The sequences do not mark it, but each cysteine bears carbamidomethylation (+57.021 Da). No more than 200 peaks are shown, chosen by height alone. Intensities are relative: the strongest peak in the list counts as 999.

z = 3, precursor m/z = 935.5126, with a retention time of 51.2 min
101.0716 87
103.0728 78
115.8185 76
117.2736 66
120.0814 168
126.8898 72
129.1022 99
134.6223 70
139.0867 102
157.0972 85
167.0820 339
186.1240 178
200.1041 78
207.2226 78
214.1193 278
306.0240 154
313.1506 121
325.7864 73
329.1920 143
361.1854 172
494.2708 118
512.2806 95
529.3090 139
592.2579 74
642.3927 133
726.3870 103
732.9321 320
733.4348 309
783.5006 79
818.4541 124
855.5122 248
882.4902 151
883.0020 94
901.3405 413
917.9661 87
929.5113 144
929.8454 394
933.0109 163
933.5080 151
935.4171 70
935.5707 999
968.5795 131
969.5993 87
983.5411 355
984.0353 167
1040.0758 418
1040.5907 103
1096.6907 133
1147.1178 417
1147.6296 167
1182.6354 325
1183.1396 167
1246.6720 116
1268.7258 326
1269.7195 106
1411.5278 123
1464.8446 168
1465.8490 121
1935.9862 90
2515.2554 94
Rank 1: [Acetyl]-AAQKADVLTTGAGNPVGDKLNVITVGPR (probable, 85%)
Mods: acetylation on the N-terminus
Molecular formula: C121H206N36O40
Calculated mass: 2803.5192 Da
Intensity explained: 67%
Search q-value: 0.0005
Residues the ladder does not order: A1-Q3, D6-V7, G11-A12, G13-N14, P15-V16, G17-D18, N21-V22, T24-V25, G26-R28
Identified fragments: 1040.0758 (y21²⁺), 1147.1178 (y23²⁺), 929.8454 (precursor-NH3³⁺), 983.5411 (y20²⁺), 167.0820 (b2-H2O), 1268.7258 (y12), 1182.6354 (y24²⁺), 732.9321 (y14²⁺), 733.4348 (y14²⁺ isotope), 214.1193 (internal NV), 855.5122 (y8), 186.1240 (internal NV-CO), 1464.8446 (y14), 984.0353 (y20²⁺ isotope), 1147.6296 (y23²⁺ isotope), 1183.1396 (y24²⁺ isotope), 933.0109 (y19²⁺), 882.4902 (y18²⁺), 933.5080 (y19²⁺ isotope), 929.5113 (precursor-H2O³⁺), 329.1920 (y3), 529.3090 (y5), 1096.6907 (y10), 642.3927 (y6), 968.5795 (y9), 818.4541 (y16²⁺), 313.1506 (b3), 1465.8490 (y14 isotope), 494.2708 (b5-H2O), 1246.6720 (y25²⁺), 1269.7195 (y12 isotope), 726.3870 (b7), 512.2806 (b5), 101.0716 (immonium Q), 157.0972 (a2), 200.1041 (internal AQ)

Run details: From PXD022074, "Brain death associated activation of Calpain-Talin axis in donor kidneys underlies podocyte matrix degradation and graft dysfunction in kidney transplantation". Organism(s): Homo sapiens. Conditions of this sample: run type: fraction series; material: kidney cortex biopsy, pooled; fraction: gel slice 12. Peptides were produced with trypsin as the protease. Acquisition instrument: Q Exactive HF.